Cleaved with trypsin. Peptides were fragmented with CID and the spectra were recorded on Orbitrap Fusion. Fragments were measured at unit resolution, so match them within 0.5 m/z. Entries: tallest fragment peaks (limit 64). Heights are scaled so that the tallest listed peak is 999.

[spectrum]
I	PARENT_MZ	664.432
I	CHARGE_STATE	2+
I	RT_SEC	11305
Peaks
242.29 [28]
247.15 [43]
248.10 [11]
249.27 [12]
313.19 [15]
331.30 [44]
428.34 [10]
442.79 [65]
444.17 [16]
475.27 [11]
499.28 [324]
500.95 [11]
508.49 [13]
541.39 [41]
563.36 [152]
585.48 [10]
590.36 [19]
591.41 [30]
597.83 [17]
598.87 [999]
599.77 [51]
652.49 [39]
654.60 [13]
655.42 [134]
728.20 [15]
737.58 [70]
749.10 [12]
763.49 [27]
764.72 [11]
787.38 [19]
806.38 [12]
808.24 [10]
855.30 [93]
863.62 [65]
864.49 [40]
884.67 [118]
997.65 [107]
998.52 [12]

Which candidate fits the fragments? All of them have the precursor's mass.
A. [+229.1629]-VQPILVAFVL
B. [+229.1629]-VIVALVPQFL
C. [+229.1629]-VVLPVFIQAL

C fits best. The b and y ions that match come to 0 for A, 3 for B and 9 for C.

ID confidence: 99%
Ions assigned:
y3 331.30
y5 591.41
b3 541.39
b5 737.58
b6 884.67
b7 997.65
p-H2O++ 655.42
b7 isotope 998.52